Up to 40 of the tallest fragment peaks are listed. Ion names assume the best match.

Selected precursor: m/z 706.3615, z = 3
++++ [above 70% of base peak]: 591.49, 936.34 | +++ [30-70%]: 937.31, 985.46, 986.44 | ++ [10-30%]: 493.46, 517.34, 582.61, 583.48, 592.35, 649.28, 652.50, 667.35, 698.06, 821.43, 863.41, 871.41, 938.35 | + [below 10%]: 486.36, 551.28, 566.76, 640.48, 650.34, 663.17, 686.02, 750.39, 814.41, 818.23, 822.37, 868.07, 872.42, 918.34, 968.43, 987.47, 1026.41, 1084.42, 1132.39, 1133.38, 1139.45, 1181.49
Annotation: y6 = 667.35 | y7 = 814.41 | y8 = 871.41 | y9 = 985.46 | y9^2 = 493.46 | y10 = 1084.42 | y11 = 1181.49 | y11^2 = 591.49 | b4 = 486.36 | b6 = 750.39 | b7 = 821.43 | b8 = 936.34 | b9^2 = 517.34 | b10 = 1132.39 | b10^2 = 566.76 | b12^2 = 652.50 | b15^2 = 818.23 | b16^2 = 868.07 | y9-NH3 = 968.43 | b8-H2O = 918.34 | b7 isotope = 822.37 | y8 isotope = 872.42 | b8 isotope = 937.31 | y9 isotope = 986.44 | b10 isotope = 1133.38
Peptide call: RTVEYTADPVNGFNAVVHK [0.99]
PTMs: none
Monoisotopic mass: 2116.0702 Da
Precursor error: -3.5 ppm
Intensity explained: 75%
Bond coverage: 11 of 18
Precursor neutral mass: 2116.063 Da
Order taken from the database: R1-E4, Y5-T6, N14-A15, V17-K19

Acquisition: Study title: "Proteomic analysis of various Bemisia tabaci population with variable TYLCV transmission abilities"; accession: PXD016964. The sample was obtained from Bemisia tabaci. Sample details: material: whole adult insects; medium: cotton seedlings. Proteins were proteolysed with trypsin. For these measurements the instrument was LTQ Orbitrap Velos. Fragment tolerance: 0.5 m/z.